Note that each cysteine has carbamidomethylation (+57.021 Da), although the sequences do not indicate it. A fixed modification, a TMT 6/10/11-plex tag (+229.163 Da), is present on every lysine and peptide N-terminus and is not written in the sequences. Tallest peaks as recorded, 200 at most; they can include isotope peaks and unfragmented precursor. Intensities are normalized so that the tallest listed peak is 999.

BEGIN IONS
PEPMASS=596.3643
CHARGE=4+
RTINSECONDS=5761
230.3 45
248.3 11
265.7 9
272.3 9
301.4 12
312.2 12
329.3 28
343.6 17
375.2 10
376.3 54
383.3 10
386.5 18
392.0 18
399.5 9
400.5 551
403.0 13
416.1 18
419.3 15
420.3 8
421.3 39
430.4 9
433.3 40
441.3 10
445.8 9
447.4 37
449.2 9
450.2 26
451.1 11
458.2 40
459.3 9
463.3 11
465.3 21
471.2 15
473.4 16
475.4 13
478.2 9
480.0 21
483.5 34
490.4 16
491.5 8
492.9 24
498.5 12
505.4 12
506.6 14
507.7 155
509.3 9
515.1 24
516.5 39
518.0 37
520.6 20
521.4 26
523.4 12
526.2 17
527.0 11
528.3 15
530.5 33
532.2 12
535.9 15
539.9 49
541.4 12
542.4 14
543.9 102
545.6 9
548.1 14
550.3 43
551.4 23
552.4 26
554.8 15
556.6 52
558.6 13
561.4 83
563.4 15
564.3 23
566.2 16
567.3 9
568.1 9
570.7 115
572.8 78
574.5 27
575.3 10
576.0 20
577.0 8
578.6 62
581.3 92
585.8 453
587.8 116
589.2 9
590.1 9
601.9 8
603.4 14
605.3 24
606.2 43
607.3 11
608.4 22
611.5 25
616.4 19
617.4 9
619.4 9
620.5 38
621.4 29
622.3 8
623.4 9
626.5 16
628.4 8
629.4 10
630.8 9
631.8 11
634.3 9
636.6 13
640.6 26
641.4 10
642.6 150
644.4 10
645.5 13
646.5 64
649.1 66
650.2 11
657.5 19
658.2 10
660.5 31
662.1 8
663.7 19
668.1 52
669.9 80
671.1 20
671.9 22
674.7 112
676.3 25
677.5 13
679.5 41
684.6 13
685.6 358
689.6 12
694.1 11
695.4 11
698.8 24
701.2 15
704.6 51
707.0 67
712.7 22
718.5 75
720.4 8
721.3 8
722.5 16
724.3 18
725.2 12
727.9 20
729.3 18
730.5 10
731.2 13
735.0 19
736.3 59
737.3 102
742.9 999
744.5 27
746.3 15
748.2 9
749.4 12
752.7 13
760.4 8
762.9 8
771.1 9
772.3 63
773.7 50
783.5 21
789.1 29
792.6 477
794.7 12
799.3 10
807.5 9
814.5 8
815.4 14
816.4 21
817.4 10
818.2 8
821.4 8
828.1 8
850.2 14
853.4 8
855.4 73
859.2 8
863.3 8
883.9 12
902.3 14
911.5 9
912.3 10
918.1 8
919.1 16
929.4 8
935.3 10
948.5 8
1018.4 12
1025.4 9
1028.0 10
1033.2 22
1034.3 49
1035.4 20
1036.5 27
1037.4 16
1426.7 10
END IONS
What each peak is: 400.5 = y5++ | 507.7 = y7++ +VD | 620.5 = y9++ +PE | 649.1 = y10++ +G | 642.6 = y14+++ | 458.2 = b2 +VE | 543.9 = b6++ | 792.6 = b11++ | 459.3 = b2 iso1
What it could be:
  VEGTLKGPEVDLKGPR (99%)
Mods: only the fixed ones; Formula: C98[13C]12H187N24[15N]3O30; Monoisotopic mass: 2381.4251 Da; Precursor mass error: +1.3 ppm; Intensity explained: 21%; Cleavages seen: 5 of 15; Species: Homo sapiens; Measured neutral mass: 2381.428 Da

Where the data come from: Taxonomy: Homo sapiens. Sample details: run type: fraction series; material: hiPSC-derived pancreatic endocrine cells and adult pancreatic islets (mixed in TMT pool); extract: basic pH reversed-phase peptide fraction. Protein cleavage by trypsin. Run on Orbitrap Fusion, fragmented with CID. Low-resolution MS/MS; allow 0.5 m/z on fragment masses.